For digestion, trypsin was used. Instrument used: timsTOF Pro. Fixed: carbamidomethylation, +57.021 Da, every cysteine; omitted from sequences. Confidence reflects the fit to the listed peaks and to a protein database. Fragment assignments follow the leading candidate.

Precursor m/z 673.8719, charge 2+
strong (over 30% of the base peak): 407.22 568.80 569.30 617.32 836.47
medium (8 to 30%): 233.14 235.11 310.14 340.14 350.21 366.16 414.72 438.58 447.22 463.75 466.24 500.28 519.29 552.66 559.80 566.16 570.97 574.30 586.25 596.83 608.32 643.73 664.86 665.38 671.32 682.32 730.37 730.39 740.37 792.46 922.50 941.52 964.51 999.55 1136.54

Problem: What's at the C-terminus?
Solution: Lysine, symbol K.

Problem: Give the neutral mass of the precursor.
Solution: Computed: 1345.729 Da. Method: (m/z − 1.00728) × 2.

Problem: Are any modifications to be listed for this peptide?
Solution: No.

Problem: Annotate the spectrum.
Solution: 407.22 is y3, 836.47 is y7, 999.55 is y8, 500.28 is y8++, 568.80 is y9++, 617.32 is y10++, 519.29 is b9++, 559.80 is y9-H2O++, 608.32 is y10-H2O++, 922.50 is b8-H2O, 664.86 is prec-H2O++, 235.11 is internal PH, 586.25 is internal PHYTS, 569.30 is y9++ iso1

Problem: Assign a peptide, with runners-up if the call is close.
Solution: IPHYTSLKPYK (0.99)